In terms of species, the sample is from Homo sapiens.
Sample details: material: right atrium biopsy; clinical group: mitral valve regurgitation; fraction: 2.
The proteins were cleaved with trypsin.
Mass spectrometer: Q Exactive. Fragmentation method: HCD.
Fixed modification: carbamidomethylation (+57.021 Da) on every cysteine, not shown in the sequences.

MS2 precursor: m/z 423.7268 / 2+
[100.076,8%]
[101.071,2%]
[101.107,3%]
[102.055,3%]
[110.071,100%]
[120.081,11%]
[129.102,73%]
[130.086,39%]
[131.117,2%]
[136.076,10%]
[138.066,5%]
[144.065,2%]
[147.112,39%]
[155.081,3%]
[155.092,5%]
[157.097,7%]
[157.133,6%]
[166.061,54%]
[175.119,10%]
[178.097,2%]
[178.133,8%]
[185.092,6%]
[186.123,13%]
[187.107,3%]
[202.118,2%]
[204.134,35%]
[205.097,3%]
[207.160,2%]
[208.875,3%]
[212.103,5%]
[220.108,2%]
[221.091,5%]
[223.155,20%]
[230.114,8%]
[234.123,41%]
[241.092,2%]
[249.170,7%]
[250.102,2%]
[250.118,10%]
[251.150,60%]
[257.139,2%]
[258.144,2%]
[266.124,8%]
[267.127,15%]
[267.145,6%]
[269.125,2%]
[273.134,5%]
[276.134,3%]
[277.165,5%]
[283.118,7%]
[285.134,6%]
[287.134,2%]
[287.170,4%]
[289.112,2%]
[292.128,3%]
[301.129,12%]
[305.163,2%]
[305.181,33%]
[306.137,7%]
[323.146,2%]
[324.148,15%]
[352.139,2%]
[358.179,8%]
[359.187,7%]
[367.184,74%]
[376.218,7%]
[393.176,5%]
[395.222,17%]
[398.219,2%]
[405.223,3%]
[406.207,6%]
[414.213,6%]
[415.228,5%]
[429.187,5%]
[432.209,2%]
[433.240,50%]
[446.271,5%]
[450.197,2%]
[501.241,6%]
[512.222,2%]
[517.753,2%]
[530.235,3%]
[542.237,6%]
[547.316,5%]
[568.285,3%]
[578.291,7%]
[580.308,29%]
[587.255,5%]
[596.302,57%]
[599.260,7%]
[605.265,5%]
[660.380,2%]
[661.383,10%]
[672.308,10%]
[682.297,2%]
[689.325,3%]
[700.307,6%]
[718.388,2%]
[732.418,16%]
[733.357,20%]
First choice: no peptide assigned
Neutral mass: 845.439 Da